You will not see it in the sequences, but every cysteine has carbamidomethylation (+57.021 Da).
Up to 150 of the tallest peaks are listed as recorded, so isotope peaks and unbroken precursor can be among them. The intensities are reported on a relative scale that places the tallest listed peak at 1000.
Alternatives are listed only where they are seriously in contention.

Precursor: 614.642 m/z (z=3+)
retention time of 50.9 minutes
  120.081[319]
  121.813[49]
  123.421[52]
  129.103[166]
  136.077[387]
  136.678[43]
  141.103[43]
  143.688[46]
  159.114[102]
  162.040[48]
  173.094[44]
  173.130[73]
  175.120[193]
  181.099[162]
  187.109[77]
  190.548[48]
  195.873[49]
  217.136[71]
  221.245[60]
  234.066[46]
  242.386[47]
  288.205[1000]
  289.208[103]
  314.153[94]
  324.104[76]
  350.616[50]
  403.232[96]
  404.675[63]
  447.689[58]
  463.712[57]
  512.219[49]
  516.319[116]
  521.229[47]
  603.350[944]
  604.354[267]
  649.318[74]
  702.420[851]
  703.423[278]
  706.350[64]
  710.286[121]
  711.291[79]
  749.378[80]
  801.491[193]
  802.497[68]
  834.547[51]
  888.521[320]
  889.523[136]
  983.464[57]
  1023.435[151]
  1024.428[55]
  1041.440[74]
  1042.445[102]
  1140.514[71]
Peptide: YCKEEPFSVVSLDIR (high)
Molecular formula: C82H128N20O26S; Theoretical neutral mass: 1840.9029 Da; Share of listed intensity explained: 77%; Bond coverage: 10 of 14; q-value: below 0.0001; Source protein: ubiquitinyl hydrolase 1 (LOC113492721, A0A7E5VD15); Position in protein: 1695-1709; Protein's organism: Trichoplusia ni; Neutral mass: 1840.904 Da; Stretches of unproven order: Y1-C2, K3-E5, P6-F7
Ions assigned:
imm F: 120.081
imm Y: 136.077
internal SV-CO: 159.114
y1: 175.120
internal SV: 187.109
y2: 288.205
y2 isotope: 289.208
b2: 324.104
y3: 403.232
b8-H2O^2: 512.219
y4: 516.319
b8^2: 521.229
y5: 603.350
y5 isotope: 604.354
y6: 702.420
y6 isotope: 703.423
b5: 710.286
b5 isotope: 711.291
y7: 801.491
y7 isotope: 802.497
y8: 888.521
y8 isotope: 889.523
b8-H2O: 1023.435
b8: 1041.440
b9: 1140.514

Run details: Biological source: Trichoplusia ni. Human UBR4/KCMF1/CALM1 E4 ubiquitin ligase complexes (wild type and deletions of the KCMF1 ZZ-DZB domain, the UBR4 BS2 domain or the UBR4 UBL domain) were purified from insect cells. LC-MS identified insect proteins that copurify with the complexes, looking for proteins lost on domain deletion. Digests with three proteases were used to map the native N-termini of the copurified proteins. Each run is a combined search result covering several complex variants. Experimental condition: strain: High Five cells; material: purified recombinant human UBR4/KCMF1/CALM1 complex with copurified insect proteins; extract: HisTrap affinity and size-exclusion purification. The protease used was trypsin. Spectra were recorded on Orbitrap Exploris 480 using HCD fragmentation.